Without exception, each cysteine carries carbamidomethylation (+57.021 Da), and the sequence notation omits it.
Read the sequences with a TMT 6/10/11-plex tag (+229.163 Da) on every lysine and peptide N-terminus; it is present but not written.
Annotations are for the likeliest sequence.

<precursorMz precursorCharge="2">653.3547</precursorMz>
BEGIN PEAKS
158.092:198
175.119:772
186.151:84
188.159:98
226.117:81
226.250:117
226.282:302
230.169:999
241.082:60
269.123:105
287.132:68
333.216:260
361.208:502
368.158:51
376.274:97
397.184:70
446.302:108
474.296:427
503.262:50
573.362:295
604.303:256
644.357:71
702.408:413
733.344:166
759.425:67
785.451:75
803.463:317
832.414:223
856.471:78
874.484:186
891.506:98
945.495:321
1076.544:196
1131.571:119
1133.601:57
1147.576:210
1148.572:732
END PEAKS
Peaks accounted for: 175.119 y1 +R, 503.262 y4 +AQE, 604.303 y5 +T, 733.344 y6 +E, 832.414 y7 +V, 945.495 y8 +L, 361.208 b1 +M, 474.296 b2 +L, 573.362 b3 +V, 702.408 b4 +E, 803.463 b5 +T, 874.484 b6 +A, 1131.571 b8 +QE, 158.092 y1-NH3, 287.132 y2-NH3, 785.451 b5-H2O, 856.471 b6-H2O, 333.216 a1, 446.302 a2, 644.357 parent-H2O^2, 230.169 whole tag
Suggested sequence: MLVETAQER
Est. probability: 99%
Molecular formula: C52[13C]4H97N14[15N]O18S
Calculated mass: 1304.6961 Da
Mass error: -1.0 ppm
Intensity explained: 71%
Precursor neutral mass: 1304.695 Da
Stretches of unproven order: Q7-E8

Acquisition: The biological source of the sample is Homo sapiens. The sample: strain: SaOS-2; material: osteosarcoma cells; tmt mix: MST4 overexpression and empty vector control, three replicates each. Peptides were produced with trypsin as the protease. The mass spectrometer used was Orbitrap Fusion, with HCD as the fragmentation method.